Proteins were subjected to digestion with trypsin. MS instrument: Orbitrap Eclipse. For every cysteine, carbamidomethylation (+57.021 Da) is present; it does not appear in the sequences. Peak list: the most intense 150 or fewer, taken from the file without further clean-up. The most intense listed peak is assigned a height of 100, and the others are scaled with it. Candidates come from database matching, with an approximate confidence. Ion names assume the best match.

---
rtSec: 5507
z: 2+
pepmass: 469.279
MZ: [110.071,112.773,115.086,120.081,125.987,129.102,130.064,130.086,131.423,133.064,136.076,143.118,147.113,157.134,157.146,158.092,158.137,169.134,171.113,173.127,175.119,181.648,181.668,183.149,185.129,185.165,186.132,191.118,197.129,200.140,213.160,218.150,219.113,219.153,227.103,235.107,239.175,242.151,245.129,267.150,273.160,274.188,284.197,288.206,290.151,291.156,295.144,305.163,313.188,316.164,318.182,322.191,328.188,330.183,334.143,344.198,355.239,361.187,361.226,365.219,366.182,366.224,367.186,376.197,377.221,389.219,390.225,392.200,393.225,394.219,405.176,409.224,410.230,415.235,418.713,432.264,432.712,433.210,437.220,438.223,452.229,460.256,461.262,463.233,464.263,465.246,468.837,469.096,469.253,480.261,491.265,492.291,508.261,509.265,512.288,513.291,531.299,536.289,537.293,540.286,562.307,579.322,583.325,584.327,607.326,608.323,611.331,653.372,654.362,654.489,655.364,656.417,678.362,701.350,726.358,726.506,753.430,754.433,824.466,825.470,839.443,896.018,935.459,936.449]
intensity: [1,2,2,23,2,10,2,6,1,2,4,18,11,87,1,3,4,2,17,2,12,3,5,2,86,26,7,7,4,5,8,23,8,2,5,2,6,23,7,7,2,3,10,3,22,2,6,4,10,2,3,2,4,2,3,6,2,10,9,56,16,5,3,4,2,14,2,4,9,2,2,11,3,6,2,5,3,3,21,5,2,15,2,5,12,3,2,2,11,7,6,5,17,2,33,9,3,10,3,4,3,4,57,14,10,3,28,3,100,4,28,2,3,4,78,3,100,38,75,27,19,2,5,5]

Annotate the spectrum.
mz,ion
147.11,y1 +K
218.15,y2 +A
365.22,y3 +F
512.29,y4 +F
583.33,y5 +A
654.36,y6 +A
753.43,y7 +V
377.22,y7²⁺
824.47,y8 +A
185.13,b2 +IA
284.20,b3 +V
355.24,b4 +A
129.10,y1-H2O
130.09,y1-NH3
200.14,y2-H2O
157.13,a2
143.12,internal AV-CO
171.11,internal AV
191.12,internal AF-CO
219.11,internal AF
242.15,internal AVA
267.15,internal FF-CO
290.15,internal AAF
295.14,internal FF
313.19,internal AVAA
366.18,internal AFF
389.22,internal VAAF
437.22,internal AAFF
120.08,immonium F
158.14,a2 M+1
186.13,b2 M+1
219.15,y2 M+1
291.16,internal AAF M+1
366.22,y3 M+1
367.19,internal AFF M+1
390.23,internal VAAF M+1
438.22,internal AAFF M+1
513.29,y4 M+1
584.33,y5 M+1
655.36,y6 M+1
754.43,y7 M+1
825.47,y8 M+1

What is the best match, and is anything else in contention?
IAVAAFFAK [firm]
Further peaks fit a co-eluting peptide: VLDFAAFR (2+), giving y1 175.12, b2 213.16, b3 328.19, y3 393.23, y4 464.26, y5 611.33, y6 726.36, y7 839.44